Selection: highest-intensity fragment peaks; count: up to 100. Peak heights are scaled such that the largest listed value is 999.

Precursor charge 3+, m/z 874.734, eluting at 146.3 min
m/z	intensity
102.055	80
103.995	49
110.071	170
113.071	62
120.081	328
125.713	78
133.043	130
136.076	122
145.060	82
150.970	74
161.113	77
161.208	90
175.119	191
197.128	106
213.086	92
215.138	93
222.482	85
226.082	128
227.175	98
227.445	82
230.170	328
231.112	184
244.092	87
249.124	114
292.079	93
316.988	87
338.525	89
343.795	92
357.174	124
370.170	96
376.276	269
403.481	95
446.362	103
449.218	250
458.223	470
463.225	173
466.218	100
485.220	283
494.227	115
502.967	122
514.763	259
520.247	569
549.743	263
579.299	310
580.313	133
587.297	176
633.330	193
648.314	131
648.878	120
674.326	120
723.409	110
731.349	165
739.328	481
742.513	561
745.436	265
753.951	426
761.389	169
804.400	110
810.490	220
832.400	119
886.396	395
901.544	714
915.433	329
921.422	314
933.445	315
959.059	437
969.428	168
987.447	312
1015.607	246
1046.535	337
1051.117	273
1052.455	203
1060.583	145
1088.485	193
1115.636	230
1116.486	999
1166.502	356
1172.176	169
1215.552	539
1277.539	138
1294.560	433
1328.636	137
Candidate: (tmt)-EGYC(cam)FTEVLQNMC(cam)QIGSSNR
Confidence: 99%
Chemical formula: C106[13C]4H173N30[15N]O37S3 | Theoretical neutral mass: 2621.1875 Da | Share of listed intensity explained: 41% | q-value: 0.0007 | Source protein: Fibrillin 1 (FBN1, A0ABI7XLN5) | Observed mass: 2621.180 Da | Order not fixed by the main ion series: E1-Y3, S17-N19
Peaks accounted for: 1116.49 b7, 520.25 y5, 1215.55 b8, 739.33 b4, 1294.56 y11, 886.40 b5, 1166.50 y10, 230.17 intact tag, 120.08 Imm-F, 921.42 y8, 987.45 b6, 579.30 b3, 1052.46 y9, 633.33 y6, 1088.49 a7, 175.12 y1, 463.23 y4, 761.39 y7, 969.43 b6-H2O, 1277.54 y11-NH3, 1328.64 b9, 133.04 Imm-C(cam), 136.08 Imm-Y, 102.06 Imm-E

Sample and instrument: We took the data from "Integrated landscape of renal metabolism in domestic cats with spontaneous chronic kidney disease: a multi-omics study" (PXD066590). The sample analysed here came from Felis catus. Recorded for this sample: material: kidney medulla. Digestion of the proteins employed trypsin. The data come from Orbitrap Fusion Lumos.